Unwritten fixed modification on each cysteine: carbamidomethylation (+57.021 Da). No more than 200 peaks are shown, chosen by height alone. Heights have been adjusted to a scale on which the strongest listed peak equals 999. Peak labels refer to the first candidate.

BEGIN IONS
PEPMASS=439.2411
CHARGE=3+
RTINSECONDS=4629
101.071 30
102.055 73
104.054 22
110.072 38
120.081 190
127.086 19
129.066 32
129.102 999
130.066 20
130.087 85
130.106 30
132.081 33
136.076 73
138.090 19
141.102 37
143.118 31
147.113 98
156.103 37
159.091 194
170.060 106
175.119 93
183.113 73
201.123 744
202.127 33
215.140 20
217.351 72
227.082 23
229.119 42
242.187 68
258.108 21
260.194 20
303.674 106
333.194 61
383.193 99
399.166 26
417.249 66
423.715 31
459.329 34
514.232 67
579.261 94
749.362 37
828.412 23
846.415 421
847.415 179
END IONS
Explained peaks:
147.113: y1
333.194: y2
579.261: y4
749.362: y6
846.415: y7
423.715: y7++
229.119: b2
129.102: y1-H2O
130.087: y1-NH3
828.412: y7-H2O
201.123: a2
242.187: internal IK
383.193: internal PGLD
514.232: internal PGLDM
104.054: imm. M
159.091: imm. W
130.106: y1-H2O iso1
202.127: a2 iso1
847.415: y7 iso1
Suggested sequence: DLIKPGLDMWK
Reliability: very strong, 99%
Formula: C61H98N14O16S; Explained intensity: 72%; Bond coverage: 6 of 10; Precursor neutral mass: 1314.701 Da

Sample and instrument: Organism: Streptococcus mutans serotype C. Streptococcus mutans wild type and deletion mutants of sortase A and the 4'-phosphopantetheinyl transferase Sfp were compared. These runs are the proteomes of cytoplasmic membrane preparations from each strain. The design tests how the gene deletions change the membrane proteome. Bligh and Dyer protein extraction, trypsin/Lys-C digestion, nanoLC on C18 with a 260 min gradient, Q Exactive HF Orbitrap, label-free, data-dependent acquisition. Sample details: material: cytoplasmic membrane; medium: Terleckyj defined medium; genotype: wild type. Proteins were proteolysed with trypsin. Instrument of acquisition: Q Exactive HF.